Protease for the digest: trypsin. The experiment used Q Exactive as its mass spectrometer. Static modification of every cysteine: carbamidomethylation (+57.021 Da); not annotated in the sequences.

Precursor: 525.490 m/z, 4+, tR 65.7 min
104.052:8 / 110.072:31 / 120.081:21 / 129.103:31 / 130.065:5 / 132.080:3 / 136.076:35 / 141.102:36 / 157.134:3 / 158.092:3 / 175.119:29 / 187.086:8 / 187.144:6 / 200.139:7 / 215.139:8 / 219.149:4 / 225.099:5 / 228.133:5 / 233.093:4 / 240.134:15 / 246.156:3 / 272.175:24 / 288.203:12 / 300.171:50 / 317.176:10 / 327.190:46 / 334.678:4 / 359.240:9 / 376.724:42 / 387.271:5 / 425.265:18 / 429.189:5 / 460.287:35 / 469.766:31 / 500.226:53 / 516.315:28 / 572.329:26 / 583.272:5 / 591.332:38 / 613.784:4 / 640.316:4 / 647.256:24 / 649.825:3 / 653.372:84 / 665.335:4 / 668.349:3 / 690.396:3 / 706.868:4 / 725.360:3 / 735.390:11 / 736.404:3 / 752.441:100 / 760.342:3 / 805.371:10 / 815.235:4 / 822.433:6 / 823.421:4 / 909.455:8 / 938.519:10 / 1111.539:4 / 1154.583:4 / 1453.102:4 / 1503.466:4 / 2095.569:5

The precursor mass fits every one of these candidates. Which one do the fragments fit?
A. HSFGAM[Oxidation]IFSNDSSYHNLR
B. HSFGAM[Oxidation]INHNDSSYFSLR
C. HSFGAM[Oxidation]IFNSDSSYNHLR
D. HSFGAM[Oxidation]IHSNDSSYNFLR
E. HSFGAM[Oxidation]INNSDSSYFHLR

Option E: HSFGAM[Oxidation]INNSDSSYFHLR. Matched b and y ions per candidate: 7 for A, 7 for B, 8 for C, 7 for D and 12 for E.

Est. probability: 0.99
Identified fragments: Imm-M = 104.052, Imm-H = 110.072, Imm-F = 120.081, Imm-Y = 136.076, y1-NH3+ = 158.092, y1+ = 175.119, b2+ = 225.099, y2+ = 288.203, y3+ = 425.265, b4+ = 429.189, b5+ = 500.226, y4+ = 572.329, b6+ = 647.256, y5+ = 735.390, b7+ = 760.342, y6+ = 822.433, y7+ = 909.455
Looks chimeric with: LWVHEVLR (2+, m/z 526.31): b2+ = 300.171, y3+ = 387.271, y4+ = 516.315, y5+ = 653.372, b5+ = 665.335, y6+ = 752.441, y7+ = 938.519